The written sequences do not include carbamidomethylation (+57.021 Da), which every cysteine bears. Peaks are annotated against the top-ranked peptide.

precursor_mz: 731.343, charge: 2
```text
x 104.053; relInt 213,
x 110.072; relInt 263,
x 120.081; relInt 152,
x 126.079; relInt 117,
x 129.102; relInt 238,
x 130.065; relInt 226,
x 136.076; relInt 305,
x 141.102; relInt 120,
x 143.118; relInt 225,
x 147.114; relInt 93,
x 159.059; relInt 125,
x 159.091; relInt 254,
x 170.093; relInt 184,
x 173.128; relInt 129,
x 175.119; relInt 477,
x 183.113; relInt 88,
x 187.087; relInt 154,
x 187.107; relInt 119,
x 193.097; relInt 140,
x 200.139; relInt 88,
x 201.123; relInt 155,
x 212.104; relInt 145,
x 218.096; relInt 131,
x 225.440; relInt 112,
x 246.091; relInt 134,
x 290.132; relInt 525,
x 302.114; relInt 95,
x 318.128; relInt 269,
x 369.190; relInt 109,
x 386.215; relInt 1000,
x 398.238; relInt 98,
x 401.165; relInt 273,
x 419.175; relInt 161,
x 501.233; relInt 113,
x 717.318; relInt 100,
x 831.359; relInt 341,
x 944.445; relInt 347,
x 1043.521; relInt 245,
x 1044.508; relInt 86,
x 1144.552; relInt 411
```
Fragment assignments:
  175.12 y(1)
  386.22 y(3)
  717.32 y(6)
  831.36 y(7)
  944.45 y(8)
  1043.52 y(9)
  1144.55 y(10)
  318.13 b(2)
  419.18 b(3)
  369.19 y(3)-NH3
  401.17 b(3)-H2O
  290.13 a(2)
  173.13 int(TV-CO)
  183.11 int(TV-H2O)
  201.12 int(TV)
  212.10 int(PN)
  104.05 imm M
  159.09 imm W
Leading candidate: MWTVLNSEDPNR
Estimated confidence: firm
Monoisotopic mass: 1460.6718 Da
Explained intensity: 61%
Backbone bonds with an ion: 7 of 11
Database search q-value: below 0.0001

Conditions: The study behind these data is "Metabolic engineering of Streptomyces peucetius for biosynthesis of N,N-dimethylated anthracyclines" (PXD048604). Organism of origin: Streptomyces peucetius subsp. caesius. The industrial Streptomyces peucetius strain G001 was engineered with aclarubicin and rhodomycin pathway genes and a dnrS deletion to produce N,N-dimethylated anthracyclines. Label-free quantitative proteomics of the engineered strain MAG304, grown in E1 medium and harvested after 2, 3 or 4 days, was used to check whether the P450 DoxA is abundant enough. Enzymatic digestion was performed using trypsin. Acquisition: HCD on Q Exactive HF.